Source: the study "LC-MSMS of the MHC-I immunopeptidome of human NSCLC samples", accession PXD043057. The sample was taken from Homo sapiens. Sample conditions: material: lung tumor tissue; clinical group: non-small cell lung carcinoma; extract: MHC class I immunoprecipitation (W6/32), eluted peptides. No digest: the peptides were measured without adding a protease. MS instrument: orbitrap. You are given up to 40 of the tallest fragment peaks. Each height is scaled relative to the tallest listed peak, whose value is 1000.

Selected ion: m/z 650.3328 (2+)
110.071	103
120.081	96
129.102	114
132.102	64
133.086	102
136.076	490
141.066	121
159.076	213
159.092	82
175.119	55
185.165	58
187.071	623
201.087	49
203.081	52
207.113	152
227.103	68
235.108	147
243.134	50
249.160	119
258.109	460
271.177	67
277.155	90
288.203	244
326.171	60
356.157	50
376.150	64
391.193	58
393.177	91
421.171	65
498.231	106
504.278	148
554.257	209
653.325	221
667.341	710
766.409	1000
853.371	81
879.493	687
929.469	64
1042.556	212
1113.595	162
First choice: GEAYLVYTDRL, firm
Elemental formula: C59H90N14O19
Precursor error: +0.3 ppm
Explained intensity: 76%
Backbone bonds with an ion: 8 of 10
Protein match: Phospholipid phosphatase 2 (PLPP2, O43688)
Residues the ladder does not order: G1-E2, T8-D9
Explained peaks:
m/z 766.41: y6
m/z 667.34: y5
m/z 879.49: y7
m/z 187.07: b2
m/z 136.08: immonium Y
m/z 258.11: b3
m/z 288.20: y2
m/z 159.08: a2
m/z 1042.56: y8
m/z 1113.60: y9
m/z 207.11: internal AY-CO
m/z 504.28: y4
m/z 235.11: internal AY
m/z 249.16: internal YL-CO
m/z 393.18: a4
m/z 277.16: internal YL
m/z 271.18: y2-NH3
m/z 421.17: b4
m/z 132.10: y1
m/z 201.09: internal EA